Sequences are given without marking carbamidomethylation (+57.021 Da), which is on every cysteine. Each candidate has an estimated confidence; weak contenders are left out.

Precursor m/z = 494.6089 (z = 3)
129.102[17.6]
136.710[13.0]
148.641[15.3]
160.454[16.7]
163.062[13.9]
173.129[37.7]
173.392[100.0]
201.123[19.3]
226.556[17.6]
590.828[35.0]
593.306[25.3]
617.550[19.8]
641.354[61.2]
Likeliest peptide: SLTGVVGFKPTYGR (toss-up, 60%)
What each peak is: 173.129: a2+, 201.123: b2+, 590.828: y11++, 593.306: y5+, 641.354: y12++

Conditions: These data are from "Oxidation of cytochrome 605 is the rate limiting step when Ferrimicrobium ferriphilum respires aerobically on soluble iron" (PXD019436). Organism of origin: Ferrimicrobium acidiphilum DSM 19497. Sample details: run type: fraction series; strain: DSM 19497; material: cells; fraction: basic reverse phase fraction 03. Protease: trypsin. Data were collected with HCD fragmentation on Orbitrap Fusion.